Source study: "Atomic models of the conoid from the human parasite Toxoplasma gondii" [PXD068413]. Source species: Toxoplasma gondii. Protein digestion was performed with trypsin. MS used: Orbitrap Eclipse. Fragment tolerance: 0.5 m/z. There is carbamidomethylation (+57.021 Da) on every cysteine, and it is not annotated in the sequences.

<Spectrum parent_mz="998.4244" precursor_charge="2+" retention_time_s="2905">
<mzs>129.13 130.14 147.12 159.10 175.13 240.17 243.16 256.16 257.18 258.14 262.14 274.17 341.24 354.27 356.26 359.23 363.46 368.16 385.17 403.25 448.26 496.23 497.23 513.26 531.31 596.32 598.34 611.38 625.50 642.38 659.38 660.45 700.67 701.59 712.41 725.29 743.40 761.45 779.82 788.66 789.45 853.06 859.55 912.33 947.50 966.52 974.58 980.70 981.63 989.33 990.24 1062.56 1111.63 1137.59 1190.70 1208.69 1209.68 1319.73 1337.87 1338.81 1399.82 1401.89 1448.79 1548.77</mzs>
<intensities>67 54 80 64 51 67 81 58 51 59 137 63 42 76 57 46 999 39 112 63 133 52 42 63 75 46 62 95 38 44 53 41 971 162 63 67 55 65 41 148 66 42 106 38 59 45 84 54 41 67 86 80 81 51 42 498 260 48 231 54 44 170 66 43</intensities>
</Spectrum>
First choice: GDTEQQEPHDFTYWDK
Estimated probability: 0.99
PTMs: none | Theoretical neutral mass: 1994.8282 Da | Matched intensity: 41% | Cleavages seen: 13 of 15 | Source protein: Inner membrane complex protein 20 (TGME49_271930, S8EYN9) | Protein positions: 125-140 | Protein's organism: Toxoplasma gondii | Order taken from the database: G1-T3
Annotation: y1 +K = 147.12 | y2 +D = 262.14 | y3 +W = 448.26 | y4 +Y = 611.38 | y5 +T = 712.41 | y6 +F = 859.55 | y7 +D = 974.58 | y8 +H = 1111.63 | y9 +P = 1208.69 | y10 +E = 1337.87 | b3 +GDT = 274.17 | b4 +E = 403.25 | b5 +Q = 531.31 | b6 +Q = 659.38 | b10 = 1137.59 | b13 +FTY = 1548.77 | y9-H2O = 1190.70 | y10-H2O = 1319.73 | y11-NH3 = 1448.79 | y12-H2O++ = 788.66 | b3-H2O = 256.16 | b4-H2O = 385.17 | b5-H2O = 513.26 | b6-NH3 = 642.38 | immonium W = 159.10 | y9 iso1 = 1209.68 | y10 iso1 = 1338.81